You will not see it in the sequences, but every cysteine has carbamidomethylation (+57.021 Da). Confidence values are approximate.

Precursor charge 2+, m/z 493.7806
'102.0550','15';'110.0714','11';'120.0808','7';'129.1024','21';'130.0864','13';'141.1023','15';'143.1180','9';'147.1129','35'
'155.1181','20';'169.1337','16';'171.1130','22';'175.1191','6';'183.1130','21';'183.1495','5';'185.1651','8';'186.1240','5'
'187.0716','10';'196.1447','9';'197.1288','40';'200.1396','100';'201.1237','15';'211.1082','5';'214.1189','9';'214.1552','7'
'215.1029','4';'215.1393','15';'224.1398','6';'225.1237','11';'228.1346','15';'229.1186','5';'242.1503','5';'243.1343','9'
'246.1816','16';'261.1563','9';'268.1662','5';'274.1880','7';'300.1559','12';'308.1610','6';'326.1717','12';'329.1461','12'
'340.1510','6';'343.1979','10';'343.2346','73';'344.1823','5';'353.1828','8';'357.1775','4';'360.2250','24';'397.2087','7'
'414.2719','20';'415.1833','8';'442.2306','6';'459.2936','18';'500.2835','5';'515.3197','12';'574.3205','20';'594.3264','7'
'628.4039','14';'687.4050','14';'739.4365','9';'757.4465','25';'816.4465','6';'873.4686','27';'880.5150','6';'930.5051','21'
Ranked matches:
1) LGELDVNVK | secure, 99%
PTMs: none | Theoretical neutral mass: 985.5444 Da | Backbone bonds with an ion: 8 of 8 | Protein's organism: Fusobacterium nucleatum | Measured neutral mass: 985.547 Da
Annotated peaks:
147.1129: y1
246.1816: y2
360.2250: y3
459.2936: y4
574.3205: y5
687.4050: y6
816.4465: y7
873.4686: y8
171.1130: b2
300.1559: b3
129.1024: y1-18
130.0864: y1-17
343.1979: y3-17
143.1180: a2
329.1461: internal DVN
415.1833: internal GELD
442.2306: internal LDVN
102.0550: Imm-E
Probably co-isolated: NIELTAPVK (2+), giving b2 228.1346, y3 343.2346, b3 357.1775, y4 414.2719, y5 515.3197, y6 628.4039, y7 757.4465

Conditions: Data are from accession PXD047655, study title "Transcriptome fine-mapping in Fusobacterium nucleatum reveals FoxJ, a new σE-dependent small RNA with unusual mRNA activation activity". Source organism: Fusobacterium nucleatum subsp. nucleatum ATCC 23726. Peptides were generated by digestion with trypsin. Which instrument and fragmentation? Orbitrap Fusion and HCD.